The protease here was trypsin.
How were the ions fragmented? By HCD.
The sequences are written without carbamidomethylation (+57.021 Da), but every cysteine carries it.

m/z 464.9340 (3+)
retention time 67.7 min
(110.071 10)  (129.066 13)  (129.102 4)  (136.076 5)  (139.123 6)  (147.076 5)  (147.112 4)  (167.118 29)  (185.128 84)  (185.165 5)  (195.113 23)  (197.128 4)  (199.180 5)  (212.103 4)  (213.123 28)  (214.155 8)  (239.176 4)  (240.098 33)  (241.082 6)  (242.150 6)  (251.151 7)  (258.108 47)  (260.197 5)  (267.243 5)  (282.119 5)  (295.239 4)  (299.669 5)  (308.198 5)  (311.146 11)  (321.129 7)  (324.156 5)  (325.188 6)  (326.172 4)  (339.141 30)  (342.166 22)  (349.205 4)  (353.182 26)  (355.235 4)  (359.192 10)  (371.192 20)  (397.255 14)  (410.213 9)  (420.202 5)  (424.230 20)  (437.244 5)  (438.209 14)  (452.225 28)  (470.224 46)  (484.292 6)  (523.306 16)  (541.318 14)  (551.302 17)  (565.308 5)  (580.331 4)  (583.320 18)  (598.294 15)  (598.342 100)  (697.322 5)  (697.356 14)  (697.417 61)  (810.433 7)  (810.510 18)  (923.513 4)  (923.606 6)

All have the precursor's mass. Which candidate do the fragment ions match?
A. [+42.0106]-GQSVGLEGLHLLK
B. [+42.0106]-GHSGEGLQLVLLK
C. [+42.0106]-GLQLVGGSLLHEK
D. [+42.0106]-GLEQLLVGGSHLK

Select D ([+42.0106]-GLEQLLVGGSHLK). Ion matches (b and y): 2 for A, 2 for B, 2 for C and 12 for D.

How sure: firm, 99%
Assigned peaks:
- y6, 598.342
- a2, 185.128
- int(EQ), 258.108
- b4, 470.224
- int(EQ-18), 240.098
- int(GGSH), 339.141
- b2, 213.123
- int(LEQ-18), 353.182
- b2-18, 195.113
- b3, 342.166
- int(LEQ), 371.192
- b5, 583.320
- y5-18, 523.306
- y5, 541.318
- y3, 397.255
- imm H, 110.071
- int(QL-28), 214.155
- int(HL), 251.151
- y4, 484.292
- int(QL), 242.150
- b3-18, 324.156
- int(GSH), 282.119
- b5-18, 565.308
- y2, 260.197
- y6^2+, 299.669
- y1, 147.112
- y7^2+, 349.205
- y1-18, 129.102
- y6-18, 580.331
- int(QLL), 355.235